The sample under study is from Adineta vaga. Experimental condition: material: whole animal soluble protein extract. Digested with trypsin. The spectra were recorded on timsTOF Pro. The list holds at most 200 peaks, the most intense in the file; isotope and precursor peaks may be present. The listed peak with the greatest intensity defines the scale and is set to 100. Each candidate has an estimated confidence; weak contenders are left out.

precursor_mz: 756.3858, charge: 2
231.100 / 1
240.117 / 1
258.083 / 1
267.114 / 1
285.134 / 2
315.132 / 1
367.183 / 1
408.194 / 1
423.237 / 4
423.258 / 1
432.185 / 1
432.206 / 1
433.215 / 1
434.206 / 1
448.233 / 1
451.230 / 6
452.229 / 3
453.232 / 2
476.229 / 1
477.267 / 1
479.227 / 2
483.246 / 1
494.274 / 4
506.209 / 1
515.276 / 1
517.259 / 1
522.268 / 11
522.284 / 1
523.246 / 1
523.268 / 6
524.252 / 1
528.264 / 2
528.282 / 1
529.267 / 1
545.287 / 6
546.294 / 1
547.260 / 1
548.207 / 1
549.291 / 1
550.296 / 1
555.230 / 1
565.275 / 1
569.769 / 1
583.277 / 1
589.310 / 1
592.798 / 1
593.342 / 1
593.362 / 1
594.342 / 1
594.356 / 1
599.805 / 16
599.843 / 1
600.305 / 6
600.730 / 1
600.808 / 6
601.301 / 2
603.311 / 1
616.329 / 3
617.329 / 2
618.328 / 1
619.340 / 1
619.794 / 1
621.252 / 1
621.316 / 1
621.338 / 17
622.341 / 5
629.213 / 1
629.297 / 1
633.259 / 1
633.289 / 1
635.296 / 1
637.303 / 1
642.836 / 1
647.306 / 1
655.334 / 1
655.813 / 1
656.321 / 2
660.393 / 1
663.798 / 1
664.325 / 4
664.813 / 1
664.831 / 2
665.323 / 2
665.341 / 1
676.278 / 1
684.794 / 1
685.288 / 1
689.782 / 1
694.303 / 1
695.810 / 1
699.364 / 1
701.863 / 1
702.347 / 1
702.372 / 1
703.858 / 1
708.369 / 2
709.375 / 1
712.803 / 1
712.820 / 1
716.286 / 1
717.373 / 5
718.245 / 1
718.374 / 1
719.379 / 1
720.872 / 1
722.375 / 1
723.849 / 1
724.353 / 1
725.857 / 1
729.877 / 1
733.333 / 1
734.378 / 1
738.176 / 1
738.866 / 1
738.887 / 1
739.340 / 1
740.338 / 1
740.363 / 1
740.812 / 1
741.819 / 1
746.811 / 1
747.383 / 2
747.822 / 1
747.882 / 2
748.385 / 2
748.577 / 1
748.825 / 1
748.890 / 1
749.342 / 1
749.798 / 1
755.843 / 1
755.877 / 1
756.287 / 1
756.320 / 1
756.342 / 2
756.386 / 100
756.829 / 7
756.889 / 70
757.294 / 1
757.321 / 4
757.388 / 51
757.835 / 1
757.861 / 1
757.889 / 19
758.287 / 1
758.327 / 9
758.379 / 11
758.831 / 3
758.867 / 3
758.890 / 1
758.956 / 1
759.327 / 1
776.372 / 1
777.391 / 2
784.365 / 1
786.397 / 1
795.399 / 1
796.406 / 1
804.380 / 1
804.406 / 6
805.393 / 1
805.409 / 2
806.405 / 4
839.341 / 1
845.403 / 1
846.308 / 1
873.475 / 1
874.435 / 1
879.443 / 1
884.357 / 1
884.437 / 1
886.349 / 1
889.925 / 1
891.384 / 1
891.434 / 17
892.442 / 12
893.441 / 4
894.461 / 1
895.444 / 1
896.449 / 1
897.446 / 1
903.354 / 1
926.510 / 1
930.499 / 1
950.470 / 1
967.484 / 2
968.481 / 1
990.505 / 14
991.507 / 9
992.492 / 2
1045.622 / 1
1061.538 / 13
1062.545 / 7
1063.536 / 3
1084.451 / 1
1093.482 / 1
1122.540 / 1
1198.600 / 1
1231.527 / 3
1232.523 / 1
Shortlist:
1) ALEHAVSSTAPC[+57.0215]IR | almost certain, 99%
Mods: carbamidomethylation on C12
Formula: C63H106N20O21S
Theoretical neutral mass: 1510.7562 Da
Precursor mass error: +0.6 ppm
Intensity explained: 74%
Cleavages seen: 11 of 13
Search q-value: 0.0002
Observed mass: 1510.757 Da
Peak annotations:
a4	423.237
b4-H2O	433.215
y3	448.233
b4	451.230
b4 iso1	452.229
b4 iso2	453.232
a5	494.274
b5	522.268
b5 iso1	523.268
y4-NH3	528.264
y4-NH3 iso1	529.267
y4	545.287
y4 iso1	546.294
a6	593.342
y11²⁺	599.805
y11²⁺ iso1	600.305
y11²⁺ iso2	600.808
y5	616.329
b6	621.338
b6 iso1	622.341
y12-NH3²⁺	655.813
y12²⁺	664.325
y12²⁺ iso1	664.831
y6-H2O	699.364
b7	708.369
b7 iso1	709.375
y6	717.373
y6 iso1	718.374
y13²⁺	720.872
p-H2O²⁺	747.383
p-H2O²⁺ iso1	747.882
p-H2O²⁺ iso2	748.385
p-H2O²⁺ iso3	748.890
p²⁺	756.386
p²⁺ iso1	756.889
p²⁺ iso2	757.388
p²⁺ iso3	757.889
b8-H2O	777.391
y7-H2O	786.397
b8	795.399
y7	804.406
y7 iso1	805.409
y8	891.434
y8 iso1	892.442
y8 iso2	893.441
b9	896.449
b9 iso1	897.446
b10	967.484
b10 iso1	968.481
y9	990.505
y9 iso1	991.507
y10	1061.538
y10 iso1	1062.545
y11	1198.600